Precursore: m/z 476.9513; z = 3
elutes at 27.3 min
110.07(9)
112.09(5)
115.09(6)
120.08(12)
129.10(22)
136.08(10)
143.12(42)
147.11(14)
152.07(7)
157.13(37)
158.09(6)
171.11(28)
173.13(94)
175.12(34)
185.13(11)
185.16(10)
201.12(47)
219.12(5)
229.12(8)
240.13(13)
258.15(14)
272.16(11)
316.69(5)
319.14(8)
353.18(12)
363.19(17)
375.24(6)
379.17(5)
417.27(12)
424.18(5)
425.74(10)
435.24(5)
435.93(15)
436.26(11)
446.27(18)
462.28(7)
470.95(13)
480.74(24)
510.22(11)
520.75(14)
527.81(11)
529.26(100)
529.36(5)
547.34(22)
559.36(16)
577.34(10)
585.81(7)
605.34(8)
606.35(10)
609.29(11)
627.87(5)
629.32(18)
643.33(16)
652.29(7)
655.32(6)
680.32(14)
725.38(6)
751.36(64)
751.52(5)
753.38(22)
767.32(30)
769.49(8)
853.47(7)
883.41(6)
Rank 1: no confident match
Neutral mass: 1427.832 Da

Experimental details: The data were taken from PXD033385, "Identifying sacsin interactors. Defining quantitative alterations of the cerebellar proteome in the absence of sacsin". The study covers Homo sapiens and Mus musculus. Mouse cerebellum lysed in 8 M urea, in-solution trypsin digestion, label-free nLC-ESI-MS/MS on Orbitrap Exploris 480; sacsin immunoprecipitation eluates from differentiated SH-SY5Y cells analysed on Q Exactive HF. Sample details: strain: C57BL/6; material: cerebellum; genotype: wild type; extract: whole tissue lysate (8 M urea); method: Orbitrap Exploris 480. The sample was digested using trypsin. Fragmentation technique: HCD.